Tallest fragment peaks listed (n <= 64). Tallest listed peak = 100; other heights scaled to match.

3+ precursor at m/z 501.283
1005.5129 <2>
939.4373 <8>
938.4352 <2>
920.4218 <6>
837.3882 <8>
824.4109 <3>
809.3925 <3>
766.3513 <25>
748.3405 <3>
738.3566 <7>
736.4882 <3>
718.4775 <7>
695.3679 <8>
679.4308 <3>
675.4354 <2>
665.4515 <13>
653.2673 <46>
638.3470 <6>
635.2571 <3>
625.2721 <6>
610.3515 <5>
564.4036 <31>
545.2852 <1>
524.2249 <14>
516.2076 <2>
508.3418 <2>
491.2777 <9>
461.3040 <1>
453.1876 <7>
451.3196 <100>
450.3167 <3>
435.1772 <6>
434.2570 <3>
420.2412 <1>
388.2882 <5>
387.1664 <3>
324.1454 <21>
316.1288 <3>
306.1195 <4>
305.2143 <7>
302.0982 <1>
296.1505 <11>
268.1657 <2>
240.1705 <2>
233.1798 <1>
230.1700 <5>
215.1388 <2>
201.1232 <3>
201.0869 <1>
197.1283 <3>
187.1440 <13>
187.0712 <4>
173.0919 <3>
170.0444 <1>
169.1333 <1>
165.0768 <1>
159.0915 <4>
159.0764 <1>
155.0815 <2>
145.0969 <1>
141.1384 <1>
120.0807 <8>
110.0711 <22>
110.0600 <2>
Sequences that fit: {"HWEAELATLK[TMTpro]": "firm"}
Modified residues: a TMTpro tag on K10
Chemical formula: C63[13C]7H109N15[15N]2O19
Calculated mass: 1500.8261 Da
Explained intensity: 80%
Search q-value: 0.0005
Source protein: Homer protein homolog 1 (Homer1, Q9Z214)
Protein positions: 194-203
Protein's organism: Rattus norvegicus
Marked peaks: {"110.0711": "imm(H)", "145.0969": "AT-CO internal", "155.0815": "AT-H2O internal", "159.0915": "imm(W)", "173.0919": "AT internal", "187.1440": "TL-CO internal", "197.1283": "TL-H2O internal", "201.0869": "EA internal", "215.1388": "TL internal", "296.1505": "a2", "305.2143": "tag ion", "316.1288": "WE internal", "324.1454": "b2", "387.1664": "WEA internal", "435.1772": "b3-H2O", "451.3196": "y1", "453.1876": "b3", "516.2076": "WEAE internal", "524.2249": "b4", "564.4036": "y2", "625.2721": "a5", "635.2571": "b5-H2O", "653.2673": "b5", "665.4515": "y3", "718.4775": "y4-H2O", "736.4882": "y4", "738.3566": "a6", "748.3405": "b6-H2O", "766.3513": "b6", "809.3925": "a7", "837.3882": "b7", "920.4218": "b8-H2O", "938.4352": "b8"}

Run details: Species of origin: Rattus norvegicus. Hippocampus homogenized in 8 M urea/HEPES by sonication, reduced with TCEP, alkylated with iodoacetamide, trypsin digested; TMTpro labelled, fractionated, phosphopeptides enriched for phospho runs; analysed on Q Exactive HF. Proteins were cut into peptides with trypsin. Mass spectrometer used: Q Exactive HF.